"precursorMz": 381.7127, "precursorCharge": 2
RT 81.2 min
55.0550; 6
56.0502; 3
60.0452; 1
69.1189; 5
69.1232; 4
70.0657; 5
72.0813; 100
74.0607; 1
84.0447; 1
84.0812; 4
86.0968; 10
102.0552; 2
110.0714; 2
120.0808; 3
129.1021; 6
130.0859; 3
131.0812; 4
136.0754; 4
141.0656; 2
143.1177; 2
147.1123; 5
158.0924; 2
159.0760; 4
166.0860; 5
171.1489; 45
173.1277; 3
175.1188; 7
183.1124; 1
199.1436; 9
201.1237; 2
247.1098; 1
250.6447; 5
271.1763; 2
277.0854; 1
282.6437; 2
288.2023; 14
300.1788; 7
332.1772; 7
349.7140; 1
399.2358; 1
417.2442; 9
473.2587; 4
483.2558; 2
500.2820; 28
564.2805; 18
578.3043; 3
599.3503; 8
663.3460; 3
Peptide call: VVC[Carbamidomethyl]GVTK 60%
Neutral mass: 761.411 Da
Identified fragments: immonium V at 72.0813, immonium T at 74.0607, immonium K-NH3 at 84.0812, y1-H2O at 129.1021, y1-NH3 at 130.0859, y1 at 147.1123, a2 at 171.1489, internal VT-CO at 173.1277, internal VT-H2O at 183.1124, b2 at 199.1436, internal VT at 201.1237, y5++ at 282.6437, y6++ at 332.1772, y5 at 564.2805, y6 at 663.3460

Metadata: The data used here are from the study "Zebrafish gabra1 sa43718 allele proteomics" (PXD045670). Organism(s): Danio rerio. Conditions of this sample: material: whole brain homogenate. The peptides result from digestion with trypsin. The mass spectrometer was Q Exactive.